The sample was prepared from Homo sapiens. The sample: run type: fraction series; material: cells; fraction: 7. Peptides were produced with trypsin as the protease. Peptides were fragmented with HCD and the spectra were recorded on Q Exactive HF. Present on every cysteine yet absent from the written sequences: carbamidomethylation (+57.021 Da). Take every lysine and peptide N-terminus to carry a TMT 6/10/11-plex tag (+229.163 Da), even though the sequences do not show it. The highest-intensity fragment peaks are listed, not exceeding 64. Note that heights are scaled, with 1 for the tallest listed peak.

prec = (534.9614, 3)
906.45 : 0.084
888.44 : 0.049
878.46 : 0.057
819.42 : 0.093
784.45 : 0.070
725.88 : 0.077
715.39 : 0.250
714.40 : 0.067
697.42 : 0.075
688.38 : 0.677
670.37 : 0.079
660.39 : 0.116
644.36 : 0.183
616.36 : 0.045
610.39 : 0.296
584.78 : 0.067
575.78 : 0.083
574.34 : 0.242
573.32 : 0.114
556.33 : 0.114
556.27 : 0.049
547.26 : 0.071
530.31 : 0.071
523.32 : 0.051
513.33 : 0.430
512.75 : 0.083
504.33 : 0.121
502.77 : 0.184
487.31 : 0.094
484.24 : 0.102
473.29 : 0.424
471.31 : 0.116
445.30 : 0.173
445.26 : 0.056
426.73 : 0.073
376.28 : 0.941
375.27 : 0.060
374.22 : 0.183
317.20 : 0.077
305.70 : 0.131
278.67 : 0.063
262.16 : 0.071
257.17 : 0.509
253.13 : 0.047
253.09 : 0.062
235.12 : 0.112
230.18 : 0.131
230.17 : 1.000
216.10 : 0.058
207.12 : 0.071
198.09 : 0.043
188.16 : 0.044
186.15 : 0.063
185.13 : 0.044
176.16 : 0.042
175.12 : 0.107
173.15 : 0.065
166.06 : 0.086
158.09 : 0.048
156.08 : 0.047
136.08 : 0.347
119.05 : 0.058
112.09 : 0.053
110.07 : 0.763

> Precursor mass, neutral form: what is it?
Multiplying (m/z − 1.00728) by 3 gives a neutral mass of 1601.862 Da.

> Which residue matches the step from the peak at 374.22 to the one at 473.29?
The observed gap, 99.07, agrees with the residue mass of valine (V), 99.07.

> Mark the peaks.
376.28 is y1 +K | 513.33 is y2 +H | 257.17 is y2++ | 610.39 is y3 +P | 305.70 is y3++ | 697.42 is y4 +S | 784.45 is y5 +S | 317.20 is b1 +S | 374.22 is b2 +G | 473.29 is b3 +V | 574.34 is b4 +T | 688.38 is b5 +N | 819.42 is b6 +M | 906.45 is b7 +S | 556.33 is b4-H2O | 670.37 is b5-H2O | 888.44 is b7-H2O | 445.30 is a3 | 660.39 is a5 | 878.46 is a7 | 198.09 is internal TN-H2O | 207.12 is internal PH-CO | 216.10 is internal TN | 235.12 is internal PH | 110.07 is Imm-H | 230.17 is intact tag

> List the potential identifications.
SGVTNMSSPHK (confident, 99%)

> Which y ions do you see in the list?
y1, y2, y3, y4 and y5.

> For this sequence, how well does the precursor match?
The m/z calculates to 534.9607, so the error is +1.4 ppm.

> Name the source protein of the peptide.
TBC1 domain family member 13 (TBC1D13, Q9NVG8), residues 177 to 187.

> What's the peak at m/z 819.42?
The peak at m/z 819.42 is assigned to b6, which represents the first 6 residues (SGVTNM), charge 1+.